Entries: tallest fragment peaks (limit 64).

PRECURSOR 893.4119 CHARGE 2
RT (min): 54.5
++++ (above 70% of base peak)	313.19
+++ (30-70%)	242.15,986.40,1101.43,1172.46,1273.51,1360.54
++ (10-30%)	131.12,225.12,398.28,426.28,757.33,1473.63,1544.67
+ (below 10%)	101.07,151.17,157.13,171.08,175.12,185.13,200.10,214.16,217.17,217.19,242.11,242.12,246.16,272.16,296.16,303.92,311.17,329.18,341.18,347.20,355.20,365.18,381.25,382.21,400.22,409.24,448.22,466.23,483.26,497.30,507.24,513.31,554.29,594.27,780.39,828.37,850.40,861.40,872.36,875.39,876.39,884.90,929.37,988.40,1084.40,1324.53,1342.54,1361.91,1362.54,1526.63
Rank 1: LQALSTADGGDYSC[+57.0215]TAR (very strong, 99%)
Mods: carbamidomethylation on C14 | Calculated monoisotopic mass: 1784.7999 Da | Explained intensity: 80% | Bonds covered: 15 of 16 | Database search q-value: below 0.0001 | Protein match: Hemicentin-2 (Hmcn2, A2AJ76) | Protein positions: 3673-3689 | Measured neutral mass: 1784.809 Da
Identified fragments: 313.19 b3+, 242.15 b2+, 1360.54 y13+, 1101.43 y10+, 986.40 y9+, 1172.46 y11+, 1273.51 y12+, 757.33 y6+, 1544.67 y15+, 1473.63 y14+, 426.28 b4+, 398.28 a4+, 225.12 b2-NH3+, 175.12 y1+, 594.27 y5+, 929.37 y8+, 296.16 b3-NH3+, 400.22 int(QALS), 272.16 int(ALS), 507.24 y4+, 1342.54 y13-H2O+, 347.20 y3+, 872.36 y7+, 214.16 a2+, 157.13 int(AL-CO), 101.07 imm Q, 200.10 int(QA), 246.16 y2+, 185.13 int(AL), 513.31 b5+, 884.90 precursor-NH3++, 409.24 b4-NH3+, 1084.40 y10-NH3+

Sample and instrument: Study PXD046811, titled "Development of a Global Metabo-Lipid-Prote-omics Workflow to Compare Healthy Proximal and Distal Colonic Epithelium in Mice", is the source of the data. Origin (species): Mus musculus. The sample: genotype: wild type; health: healthy. Proteolytic enzyme: trypsin. Fragment spectra were generated by HCD and measured on Q Exactive HF-X.